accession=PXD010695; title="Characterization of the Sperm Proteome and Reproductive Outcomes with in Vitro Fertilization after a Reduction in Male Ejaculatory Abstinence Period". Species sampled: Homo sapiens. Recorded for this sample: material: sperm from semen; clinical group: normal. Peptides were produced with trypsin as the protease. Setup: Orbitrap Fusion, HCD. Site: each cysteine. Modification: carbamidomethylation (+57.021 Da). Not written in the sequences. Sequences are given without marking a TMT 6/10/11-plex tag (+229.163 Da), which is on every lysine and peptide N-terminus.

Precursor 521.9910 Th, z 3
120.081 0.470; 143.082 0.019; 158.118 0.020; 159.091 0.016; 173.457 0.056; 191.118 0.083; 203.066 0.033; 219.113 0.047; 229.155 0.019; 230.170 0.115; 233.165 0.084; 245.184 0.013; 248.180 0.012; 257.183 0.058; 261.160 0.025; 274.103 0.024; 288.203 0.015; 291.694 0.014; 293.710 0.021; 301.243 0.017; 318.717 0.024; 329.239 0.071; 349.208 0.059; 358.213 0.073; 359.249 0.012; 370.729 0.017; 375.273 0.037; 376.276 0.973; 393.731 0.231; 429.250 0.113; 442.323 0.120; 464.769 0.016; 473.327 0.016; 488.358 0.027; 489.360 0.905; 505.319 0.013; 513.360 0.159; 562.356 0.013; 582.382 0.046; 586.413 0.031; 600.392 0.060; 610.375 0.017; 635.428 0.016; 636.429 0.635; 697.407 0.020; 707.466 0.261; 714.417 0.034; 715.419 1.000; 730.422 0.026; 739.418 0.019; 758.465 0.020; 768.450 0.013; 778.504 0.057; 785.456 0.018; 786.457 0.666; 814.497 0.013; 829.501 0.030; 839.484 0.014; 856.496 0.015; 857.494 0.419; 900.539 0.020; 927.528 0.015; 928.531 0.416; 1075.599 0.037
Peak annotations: 376.276: y1 +K, 489.360: y2 +L, 245.184: y2^2, 636.429: y3 +F, 318.717: y3^2, 707.466: y4 +A, 778.504: y5 +A, 329.239: b1 +V, 442.323: b2 +L, 513.360: b3 +A, 600.392: b4 +S, 715.419: b5 +D, 786.457: b6 +A, 857.494: b7 +A, 928.531: b8 +A, 1075.599: b9 +F, 359.249: y1-NH3, 582.382: b4-H2O, 697.407: b5-H2O, 768.450: b6-H2O, 839.484: b7-H2O, 301.243: a1, 758.465: a6, 829.501: a7, 900.539: a8, 143.082: int(AA), 191.118: int(AF-CO), 203.066: int(SD), 219.113: int(AF), 233.165: int(FL-CO), 261.160: int(FL), 274.103: int(ASD), 120.081: Imm-F, 230.170: intact tag
Proposed peptide: VLASDAAAFLK - firm
Elemental formula: C67[13C]8H124N14[15N]2O19 | Calculated mass: 1562.9438 Da | Mass error: +4.7 ppm | Share of listed intensity explained: 87% | Cleavages seen: 10 of 10 | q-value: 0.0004 | Protein: Epidermal growth factor receptor substrate 15 (EPS15, P42566) | Taxon: Homo sapiens | Order not shown by the fragments: none